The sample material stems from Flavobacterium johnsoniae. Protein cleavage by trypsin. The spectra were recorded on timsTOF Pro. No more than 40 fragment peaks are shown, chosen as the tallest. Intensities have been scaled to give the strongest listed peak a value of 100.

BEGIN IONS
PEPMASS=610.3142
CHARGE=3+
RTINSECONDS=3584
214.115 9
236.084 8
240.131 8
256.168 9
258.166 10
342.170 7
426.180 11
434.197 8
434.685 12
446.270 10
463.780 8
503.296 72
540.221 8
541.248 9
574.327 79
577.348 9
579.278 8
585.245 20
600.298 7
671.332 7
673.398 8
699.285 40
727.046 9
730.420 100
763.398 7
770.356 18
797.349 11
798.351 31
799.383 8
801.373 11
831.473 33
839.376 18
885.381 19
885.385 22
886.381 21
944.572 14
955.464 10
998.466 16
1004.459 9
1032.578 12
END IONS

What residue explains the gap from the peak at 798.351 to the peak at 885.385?
The match is serine (S): gap 87.034, residue mass 87.032.

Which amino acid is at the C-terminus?
Arginine, symbol R.

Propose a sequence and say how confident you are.
HNFGENVSLTGVAGGTIR [near certain, 99%]

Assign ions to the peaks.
{"730.420": "y8", "574.327": "y6", "503.296": "y5", "699.285": "b6", "831.473": "y9", "798.351": "b7", "885.385": "b8", "886.381": "b8 isotope", "585.245": "b5", "770.356": "a7", "998.466": "b9", "434.685": "b8-NH3²⁺", "446.270": "y4", "541.248": "b10-H2O²⁺", "673.398": "y7", "463.780": "y10-H2O²⁺", "434.197": "b8-H2O²⁺"}

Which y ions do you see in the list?
y4, y5, y6, y7, y8 and y9.

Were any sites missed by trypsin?
No.

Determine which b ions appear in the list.
b5, b6, b7, b8 and b9.

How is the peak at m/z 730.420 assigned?
m/z 730.420 is y8: the last 8 residues (GVAGGTIR), charge 1+.